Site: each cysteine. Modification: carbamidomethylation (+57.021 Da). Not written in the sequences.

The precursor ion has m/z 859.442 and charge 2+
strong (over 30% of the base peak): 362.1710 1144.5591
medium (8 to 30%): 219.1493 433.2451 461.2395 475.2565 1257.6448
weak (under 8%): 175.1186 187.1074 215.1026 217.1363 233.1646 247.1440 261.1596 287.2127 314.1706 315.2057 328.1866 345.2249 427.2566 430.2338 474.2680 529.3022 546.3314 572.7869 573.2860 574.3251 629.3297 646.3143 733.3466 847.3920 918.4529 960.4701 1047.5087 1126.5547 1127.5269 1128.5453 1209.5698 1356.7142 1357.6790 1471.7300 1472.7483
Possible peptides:
1. FVDVLPSINSGDEVAR: 99%
Formula: C75H120N20O26
Monoisotopic mass: 1716.8683 Da
Share of listed intensity explained: 88%
Measured neutral mass: 1716.869 Da
Order not fixed by the main ion series: F1-V2, G11-D12, V14-A15
Peaks accounted for: 175.1186 [y1]; 187.1074 [internal-VD-CO]; 215.1026 [internal-VD]; 219.1493 [a2]; 247.1440 [b2]; 314.1706 [internal-VDV]; 328.1866 [internal-DVL]; 345.2249 [y3]; 362.1710 [b3]; 427.2566 [internal-VDVL]; 433.2451 [a4]; 461.2395 [b4]; 474.2680 [y4]; 546.3314 [a5]; 572.7869 [y11^2]; 573.2860 [y11^2+i]; 574.3251 [b5]; 629.3297 [y12^2]; 646.3143 [y6]; 733.3466 [y7]; 847.3920 [y8]; 960.4701 [y9]; 1047.5087 [y10]; 1126.5547 [y11-H2O]; 1127.5269 [y11-NH3]; 1144.5591 [y11]; 1257.6448 [y12]; 1356.7142 [y13]; 1471.7300 [y14]

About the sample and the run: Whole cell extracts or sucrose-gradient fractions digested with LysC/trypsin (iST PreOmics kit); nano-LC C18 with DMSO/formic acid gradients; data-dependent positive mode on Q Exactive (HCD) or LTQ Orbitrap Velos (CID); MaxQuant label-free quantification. Conditions of this sample: organism: Bdellovibrio bacteriovorus; material: cells; extract: whole cell extract; method: Q Exactive, HCD, 120 min gradient. The proteins had been digested by trypsin. The spectra were recorded with HCD fragmentation.